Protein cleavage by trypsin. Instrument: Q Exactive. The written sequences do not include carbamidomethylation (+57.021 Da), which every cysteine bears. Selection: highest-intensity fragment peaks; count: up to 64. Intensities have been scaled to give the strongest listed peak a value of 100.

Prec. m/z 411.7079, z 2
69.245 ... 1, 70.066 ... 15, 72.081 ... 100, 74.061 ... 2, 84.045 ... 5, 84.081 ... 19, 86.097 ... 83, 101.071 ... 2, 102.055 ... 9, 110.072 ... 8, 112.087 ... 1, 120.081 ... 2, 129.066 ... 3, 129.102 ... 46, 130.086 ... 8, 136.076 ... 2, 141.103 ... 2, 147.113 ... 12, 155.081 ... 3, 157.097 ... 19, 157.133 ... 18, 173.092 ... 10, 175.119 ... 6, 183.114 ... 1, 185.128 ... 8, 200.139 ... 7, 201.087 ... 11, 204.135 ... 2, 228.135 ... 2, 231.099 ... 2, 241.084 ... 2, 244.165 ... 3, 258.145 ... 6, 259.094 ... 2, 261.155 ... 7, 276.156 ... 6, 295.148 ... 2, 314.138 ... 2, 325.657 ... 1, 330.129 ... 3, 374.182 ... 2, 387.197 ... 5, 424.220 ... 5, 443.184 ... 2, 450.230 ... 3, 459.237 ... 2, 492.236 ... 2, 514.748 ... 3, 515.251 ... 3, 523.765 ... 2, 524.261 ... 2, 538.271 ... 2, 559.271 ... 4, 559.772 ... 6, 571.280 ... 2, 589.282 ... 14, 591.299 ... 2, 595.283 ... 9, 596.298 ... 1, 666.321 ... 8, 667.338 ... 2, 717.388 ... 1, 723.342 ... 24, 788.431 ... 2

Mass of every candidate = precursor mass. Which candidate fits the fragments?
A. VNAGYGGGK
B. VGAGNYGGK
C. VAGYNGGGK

Answer: B (VGAGNYGGK).

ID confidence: 99%
Matched peaks:
72.081  imm V
84.081  imm K-NH3
101.071  int GA-CO
129.066  int GA
129.102  a2
130.086  y1-NH3
136.076  imm Y
147.113  y1
157.097  b2
200.139  a3
204.135  y2
228.135  b3
261.155  y3
424.220  y4
595.283  y6
666.321  y7
723.342  y8